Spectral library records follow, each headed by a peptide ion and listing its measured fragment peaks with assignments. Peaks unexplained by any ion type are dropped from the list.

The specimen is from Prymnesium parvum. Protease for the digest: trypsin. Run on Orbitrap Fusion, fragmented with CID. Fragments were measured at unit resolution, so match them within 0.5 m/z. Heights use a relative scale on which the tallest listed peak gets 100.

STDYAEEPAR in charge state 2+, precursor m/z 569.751
```
175.07   11 [y1],
189.08   5 [b2],
246.23   6 [y2],
286.09   20 [b3-H2O],
304.24   25 [b3],
343.27   73 [y3],
439.18   19 [a4],
449.20   10 [b4-H2O],
455.19   6 [y4-NH3],
467.18   33 [b4],
472.28   58 [y4],
475.79   16 [y8^2],
526.26   6 [y9^2],
538.24   50 [b5],
560.75   100 [parent-H2O^2],
601.36   89 [y5],
649.25   9 [b6-H2O],
667.27   29 [b6],
672.33   84 [y6],
778.36   14 [b7-H2O],
796.31   35 [b7],
835.42   30 [y7],
950.63   32 [y8],
964.48   10 [b9]
```
Probability: 0.99

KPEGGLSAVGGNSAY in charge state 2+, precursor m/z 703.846
```
253.14   12 [y2],
355.18   24 [b3],
454.31   13 [y4],
568.21   59 [y6],
613.38   58 [b14^2],
667.29   23 [y7],
669.25   21 [b7],
695.27   83 [parent-H2O^2],
738.35   23 [y8],
740.32   29 [b8],
741.23   14 [b8 iso1],
839.48   100 [b9],
840.43   34 [b9 iso1],
896.62   10 [b10],
920.45   11 [y10-H2O],
1067.49   21 [b12]
```
Probability: 0.99